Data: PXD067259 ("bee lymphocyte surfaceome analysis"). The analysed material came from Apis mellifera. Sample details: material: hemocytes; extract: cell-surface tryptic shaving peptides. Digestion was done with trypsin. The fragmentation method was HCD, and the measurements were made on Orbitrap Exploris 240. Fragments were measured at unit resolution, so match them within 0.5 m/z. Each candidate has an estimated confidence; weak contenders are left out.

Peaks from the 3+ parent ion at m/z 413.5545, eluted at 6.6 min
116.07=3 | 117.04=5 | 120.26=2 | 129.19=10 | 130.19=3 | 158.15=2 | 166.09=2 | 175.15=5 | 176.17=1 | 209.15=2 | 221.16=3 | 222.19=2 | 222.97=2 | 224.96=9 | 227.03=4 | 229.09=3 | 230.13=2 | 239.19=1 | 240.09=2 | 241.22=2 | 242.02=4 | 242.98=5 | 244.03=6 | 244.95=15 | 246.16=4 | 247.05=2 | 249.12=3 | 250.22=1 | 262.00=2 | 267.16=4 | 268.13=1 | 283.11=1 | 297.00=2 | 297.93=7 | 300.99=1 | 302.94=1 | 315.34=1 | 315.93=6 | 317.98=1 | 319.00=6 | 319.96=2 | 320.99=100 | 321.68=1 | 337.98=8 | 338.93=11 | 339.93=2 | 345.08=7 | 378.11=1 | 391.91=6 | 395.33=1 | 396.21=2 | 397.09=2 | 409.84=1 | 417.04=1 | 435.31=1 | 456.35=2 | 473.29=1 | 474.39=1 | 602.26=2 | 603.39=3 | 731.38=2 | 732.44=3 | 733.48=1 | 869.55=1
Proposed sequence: LKEHEEQVAR
How sure: 0.90
Molecular formula: C52H87N17O18
Theoretical neutral mass: 1237.6415 Da
Mass error: +0.1 ppm
Matched intensity: 10%
Bond coverage: 4 of 9
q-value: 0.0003
Precursor neutral mass: 1237.642 Da
Order not shown by the fragments: L1-K2, E3-H4, E5-Q7, V8-A9
Marked peaks:
y1+ 175.15
b2-NH3+ 224.96
y2-NH3+ 229.09
b2+ 242.02
y3+ 345.08
y6+ 731.38